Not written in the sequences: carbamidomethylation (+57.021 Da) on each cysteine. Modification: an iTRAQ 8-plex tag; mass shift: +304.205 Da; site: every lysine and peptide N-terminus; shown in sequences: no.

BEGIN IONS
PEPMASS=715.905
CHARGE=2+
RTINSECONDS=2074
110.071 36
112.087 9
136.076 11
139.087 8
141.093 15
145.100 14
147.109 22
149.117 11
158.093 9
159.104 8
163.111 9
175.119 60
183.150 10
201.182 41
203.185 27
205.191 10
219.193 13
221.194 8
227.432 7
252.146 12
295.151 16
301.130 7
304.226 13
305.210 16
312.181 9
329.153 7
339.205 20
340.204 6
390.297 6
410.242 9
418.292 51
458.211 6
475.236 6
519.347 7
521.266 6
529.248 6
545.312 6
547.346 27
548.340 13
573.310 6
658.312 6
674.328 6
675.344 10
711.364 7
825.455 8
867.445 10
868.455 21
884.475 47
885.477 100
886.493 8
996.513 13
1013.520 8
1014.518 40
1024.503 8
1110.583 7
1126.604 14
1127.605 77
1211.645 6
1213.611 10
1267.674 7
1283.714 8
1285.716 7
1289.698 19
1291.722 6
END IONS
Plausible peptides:
- LEPLQAYHR	98%
Elemental formula: C58[13C]7H103N18[15N]O17
Theoretical neutral mass: 1429.7985 Da
Share of listed intensity explained: 37%
Backbone bonds with an ion: 6 of 8
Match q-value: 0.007
Species: Capra hircus
Identified fragments:
175.12: y(1)
418.29: b(1)
884.48: y(7)
110.07: H immonium
547.35: b(2)
339.21: internal-PLQ
305.21: intact tag
295.15: y(2)-NH3
136.08: Y immonium
867.45: y(7)-NH3
410.24: internal-PLQA
112.09: R-NH3 immonium
312.18: y(2)
158.09: y(1)-NH3
1013.52: y(8)
519.35: a(2)
329.15: y(5)-NH3^2
529.25: y(4)-NH3
475.24: y(3)
390.30: a(1)
674.33: y(5)
458.21: y(3)-NH3

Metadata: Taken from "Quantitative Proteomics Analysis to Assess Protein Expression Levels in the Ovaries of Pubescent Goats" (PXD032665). The sample under study is from Capra hircus. Sample details: strain: Anhui white goat; material: ovary; itraq mix: prepubertal and pubertal ovaries. Protease for the digest: trypsin. Recorded on Q Exactive HF.